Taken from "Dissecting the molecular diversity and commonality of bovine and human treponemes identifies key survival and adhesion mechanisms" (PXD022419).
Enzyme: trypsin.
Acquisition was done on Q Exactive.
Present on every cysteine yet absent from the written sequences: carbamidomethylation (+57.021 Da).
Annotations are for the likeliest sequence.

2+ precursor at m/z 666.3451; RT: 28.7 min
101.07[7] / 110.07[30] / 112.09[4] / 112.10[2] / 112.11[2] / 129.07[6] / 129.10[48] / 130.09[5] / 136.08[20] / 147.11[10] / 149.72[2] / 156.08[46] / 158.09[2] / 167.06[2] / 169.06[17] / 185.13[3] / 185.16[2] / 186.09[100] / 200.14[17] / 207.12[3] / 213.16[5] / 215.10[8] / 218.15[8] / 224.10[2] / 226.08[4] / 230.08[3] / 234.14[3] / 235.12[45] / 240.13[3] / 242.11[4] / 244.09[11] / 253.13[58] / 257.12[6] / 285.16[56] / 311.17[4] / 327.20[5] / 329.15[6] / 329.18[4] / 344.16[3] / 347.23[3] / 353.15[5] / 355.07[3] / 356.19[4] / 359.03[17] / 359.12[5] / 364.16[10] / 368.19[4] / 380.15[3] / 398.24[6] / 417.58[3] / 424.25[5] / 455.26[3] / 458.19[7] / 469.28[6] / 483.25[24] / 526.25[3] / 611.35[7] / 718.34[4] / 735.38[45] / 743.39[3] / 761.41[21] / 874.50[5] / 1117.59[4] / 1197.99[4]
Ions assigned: y1 +K (147.11) | y2 +S (234.14) | y3 +L (347.23) | y7 (761.41) | y8 +I (874.50) | y10 +NE (1117.59) | b2 +VD (215.10) | b3 +N (329.15) | b4 +E (458.19) | y1-H2O (129.10) | y1-NH3 (130.09) | y7-H2O (743.39) | Q immonium (101.07)
ID: VDNEIATQNLSK, fairly confident, 90%
Modified residues: none
Formula: C55H94N16O22
Intensity explained: 17%
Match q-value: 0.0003
Observed mass: 1330.676 Da